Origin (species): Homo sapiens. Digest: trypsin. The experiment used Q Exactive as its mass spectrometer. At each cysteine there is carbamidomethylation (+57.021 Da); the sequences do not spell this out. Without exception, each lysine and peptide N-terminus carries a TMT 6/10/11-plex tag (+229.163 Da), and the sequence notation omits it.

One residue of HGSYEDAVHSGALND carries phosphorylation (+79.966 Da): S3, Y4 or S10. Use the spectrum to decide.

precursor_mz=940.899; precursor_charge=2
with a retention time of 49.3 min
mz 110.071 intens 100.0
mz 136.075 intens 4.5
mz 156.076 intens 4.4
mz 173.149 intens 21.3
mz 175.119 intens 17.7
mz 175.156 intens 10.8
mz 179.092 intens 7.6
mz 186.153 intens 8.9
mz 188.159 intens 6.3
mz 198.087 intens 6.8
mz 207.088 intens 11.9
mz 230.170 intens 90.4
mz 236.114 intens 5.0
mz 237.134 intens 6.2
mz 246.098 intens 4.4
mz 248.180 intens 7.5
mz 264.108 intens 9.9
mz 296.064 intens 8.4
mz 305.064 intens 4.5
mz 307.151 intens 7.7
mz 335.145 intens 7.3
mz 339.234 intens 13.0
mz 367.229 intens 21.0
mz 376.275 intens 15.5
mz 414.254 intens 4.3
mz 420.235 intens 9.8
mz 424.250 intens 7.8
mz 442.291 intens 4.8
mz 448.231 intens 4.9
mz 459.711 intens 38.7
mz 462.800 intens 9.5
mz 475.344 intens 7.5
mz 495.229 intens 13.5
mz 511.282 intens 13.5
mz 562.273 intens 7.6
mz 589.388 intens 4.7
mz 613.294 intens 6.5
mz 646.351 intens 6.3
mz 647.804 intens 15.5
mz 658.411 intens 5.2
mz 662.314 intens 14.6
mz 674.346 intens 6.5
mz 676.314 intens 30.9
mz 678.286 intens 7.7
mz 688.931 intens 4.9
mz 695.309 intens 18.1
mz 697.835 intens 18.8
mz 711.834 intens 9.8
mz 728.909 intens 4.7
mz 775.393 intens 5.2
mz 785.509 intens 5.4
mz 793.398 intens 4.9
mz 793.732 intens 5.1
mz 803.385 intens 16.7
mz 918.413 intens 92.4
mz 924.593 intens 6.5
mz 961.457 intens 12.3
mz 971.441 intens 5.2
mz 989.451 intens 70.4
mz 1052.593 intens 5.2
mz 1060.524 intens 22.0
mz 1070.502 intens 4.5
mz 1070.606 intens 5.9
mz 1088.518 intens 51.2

Answer: S10 (HGSYEDAVHS[Phospho]GALND). Placement on S10 fits b6 at 918.413, b7 at 989.451 and b8 at 1088.518; placement on Y4 does not. There is a fit between b6 at 918.413, b7 at 989.451 and b8 at 1088.518 and S10, and none between b6 at 918.413, b7 at 989.451 and b8 at 1088.518 and S3.

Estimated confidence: fairly confident, 90%
Fragment annotation: 367.23 = b1, 424.25 = b2, 511.28 = b3, 674.35 = b4, 803.39 = b5, 918.41 = b6, 989.45 = b7, 495.23 = b7^2+, 1088.52 = b8, 613.29 = b9^2+, 695.31 = y7-98, 971.44 = b7-18, 1070.50 = b8-18, 647.80 = b10-98^2+, 676.31 = b11-98^2+, 711.83 = b12-98^2+, 339.23 = a1, 646.35 = a4, 775.39 = a5, 961.46 = a7, 1060.52 = a8, 237.13 = int VH, 296.06 = int S[Phospho]GA, 305.06 = int HS[Phospho], 110.07 = imm H, 136.08 = imm Y, 230.17 = intact tag